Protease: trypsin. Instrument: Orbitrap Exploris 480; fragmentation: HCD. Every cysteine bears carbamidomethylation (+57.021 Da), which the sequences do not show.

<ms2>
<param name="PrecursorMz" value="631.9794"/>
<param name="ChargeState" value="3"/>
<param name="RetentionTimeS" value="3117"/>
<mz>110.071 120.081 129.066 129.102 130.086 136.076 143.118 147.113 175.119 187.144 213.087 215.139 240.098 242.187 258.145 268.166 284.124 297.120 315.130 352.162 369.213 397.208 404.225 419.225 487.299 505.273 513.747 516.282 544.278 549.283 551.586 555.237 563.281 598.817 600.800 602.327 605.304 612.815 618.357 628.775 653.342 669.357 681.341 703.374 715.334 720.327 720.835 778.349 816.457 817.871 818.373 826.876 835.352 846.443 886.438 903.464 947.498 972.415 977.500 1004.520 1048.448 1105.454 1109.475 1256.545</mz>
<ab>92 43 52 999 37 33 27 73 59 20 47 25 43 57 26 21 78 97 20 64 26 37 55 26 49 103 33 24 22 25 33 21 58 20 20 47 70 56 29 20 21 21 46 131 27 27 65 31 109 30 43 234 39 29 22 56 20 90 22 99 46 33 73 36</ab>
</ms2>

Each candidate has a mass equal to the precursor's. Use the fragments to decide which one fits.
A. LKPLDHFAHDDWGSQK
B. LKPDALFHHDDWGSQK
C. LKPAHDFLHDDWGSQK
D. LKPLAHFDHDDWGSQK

LKPDALFHHDDWGSQK, listed as B. Matching b and y ions: 9 for A, 14 for B, 9 for C and 9 for D.

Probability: 0.99
Ion assignments: 147.113 (y1); 419.225 (y4); 605.304 (y5); 720.327 (y6); 835.352 (y7); 972.415 (y8); 1109.475 (y9); 555.237 (y9^2+); 1256.545 (y10); 628.775 (y10^2+); 720.835 (y12^2+); 778.349 (y13^2+); 826.876 (y14^2+); 551.586 (y14^3+); 242.187 (b2); 129.102 (y1-H2O); 130.086 (y1-NH3); 258.145 (y2-NH3); 817.871 (y14-H2O^2+); 284.124 (internal PDA); 397.208 (internal PDAL); 544.278 (internal PDALF); 110.071 (imm(H)); 120.081 (imm(F)); 818.373 (y14-H2O^2+ 13C)
Probably mixed in: EREGKDPDVVVITNAGGGNLTGTAR, charge 4, m/z 632.33; its peaks: 175.119 (y1); 404.225 (y4); 505.273 (y5); 618.357 (y6); 715.334 (b6); 846.443 (y9); 903.464 (y10)